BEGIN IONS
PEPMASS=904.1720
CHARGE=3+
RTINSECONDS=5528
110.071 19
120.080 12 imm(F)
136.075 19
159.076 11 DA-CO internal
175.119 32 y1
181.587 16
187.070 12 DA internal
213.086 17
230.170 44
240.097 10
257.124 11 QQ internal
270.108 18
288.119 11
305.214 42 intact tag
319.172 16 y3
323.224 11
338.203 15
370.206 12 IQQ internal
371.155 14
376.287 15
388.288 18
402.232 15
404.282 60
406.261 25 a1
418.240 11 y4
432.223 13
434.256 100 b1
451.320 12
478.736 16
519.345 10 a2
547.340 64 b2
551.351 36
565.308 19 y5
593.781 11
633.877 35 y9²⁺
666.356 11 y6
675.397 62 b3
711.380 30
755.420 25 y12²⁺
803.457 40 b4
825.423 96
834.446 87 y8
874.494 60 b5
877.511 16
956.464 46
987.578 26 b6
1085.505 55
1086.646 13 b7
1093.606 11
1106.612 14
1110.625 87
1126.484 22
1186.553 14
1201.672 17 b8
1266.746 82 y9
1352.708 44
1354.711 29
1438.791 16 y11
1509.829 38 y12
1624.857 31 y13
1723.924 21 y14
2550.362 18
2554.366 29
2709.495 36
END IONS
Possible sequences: {"(+304.21)-EIQQALVDAGDK(+304.21)PATFVGSR": 0.99}
Error: -0.2 ppm
Intensity explained: 50%
Bonds covered: 16 of 19
Source protein: Ufm1-specific protease 2 (Ufsp2, Q99K23)
Location: 321-340
Stretches of unproven order: G10-D11, P13-A14, G18-S19

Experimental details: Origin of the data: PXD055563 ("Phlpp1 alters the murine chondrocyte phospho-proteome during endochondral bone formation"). This one is from Mus musculus. Sample conditions: material: chondrocytes; extract: total protein (unenriched); fraction: 04. The proteins were cleaved with trypsin. Instrument | Orbitrap Fusion Lumos.